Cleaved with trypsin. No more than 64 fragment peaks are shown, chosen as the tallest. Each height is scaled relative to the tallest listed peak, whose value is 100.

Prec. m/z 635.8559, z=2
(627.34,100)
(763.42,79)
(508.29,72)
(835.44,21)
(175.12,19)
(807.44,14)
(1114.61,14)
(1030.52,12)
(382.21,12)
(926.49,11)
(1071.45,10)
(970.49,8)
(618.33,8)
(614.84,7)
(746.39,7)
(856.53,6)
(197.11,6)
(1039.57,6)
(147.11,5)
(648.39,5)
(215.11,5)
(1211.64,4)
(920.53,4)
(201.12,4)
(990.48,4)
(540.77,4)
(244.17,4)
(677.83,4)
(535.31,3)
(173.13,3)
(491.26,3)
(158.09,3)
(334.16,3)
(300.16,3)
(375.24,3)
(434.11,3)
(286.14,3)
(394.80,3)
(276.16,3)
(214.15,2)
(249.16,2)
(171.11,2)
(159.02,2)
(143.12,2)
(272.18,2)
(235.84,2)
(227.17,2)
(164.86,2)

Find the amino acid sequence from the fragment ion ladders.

The precursor appears at m/z 635.8559 with charge 2+; its neutral mass is 1269.697 Da.

y ladder (C-terminus first), start = water + proton (19.018):
y1 175.12: +156.10 = R
y ion 508.29: +333.17 = residues left unassigned
y ion 807.44: +299.15 = a gap that fits L/I + W (order open)
y ion 920.53: +113.09 = L/I
y ion 1114.61: +194.08 = a gap that fits G + H (order open)
Mass difference, last y ion to MH+: 156.09 = R

From a start of one proton (1.007), the b ions read from the N-terminal end:
b ion 535.31: +534.30 = residues left unassigned
b ion 648.39: +113.08 = L/I
b ion 763.42: +115.03 = D
b ion 926.49: +163.07 = Y
b ion 1039.57: +113.08 = L/I
The whole peptide (MH+ - H2O) lies 213.12 above the last b ion, matching a gap that fits G + R, or N + V (order open)

Between the cleavages of b 535.31 and y 807.44, by the precursor mass: 71.04 = A
Between the cleavages of b 1039.57 and y 175.12, by the precursor mass: 57.02 = G

So far the sequence reads R[194.08]LALDYLGR, with masses in place of the unread parts. Read L as L or I.

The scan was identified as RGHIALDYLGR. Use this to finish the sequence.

Gap 194.08 -> GH (194.080)
Peptide mass: 1269.694 Da (calculated).

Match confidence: confident, 99%
Fragment annotation: 627.34 -> p-NH3^2+; 763.42 -> b(7); 508.29 -> y(4); 175.12 -> y(1); 807.44 -> y(7); 1114.61 -> y(10); 382.21 -> b(7)^2+; 926.49 -> b(8); 746.39 -> b(7)-NH3; 1039.57 -> b(9); 648.39 -> b(6); 215.11 -> y(2)-NH3; 920.53 -> y(8); 535.31 -> b(5); 491.26 -> y(4)-NH3; 158.09 -> y(1)-NH3; 334.16 -> b(3)-NH3; 300.16 -> int. ALD; 171.11 -> int. LG; 143.12 -> int. LG-CO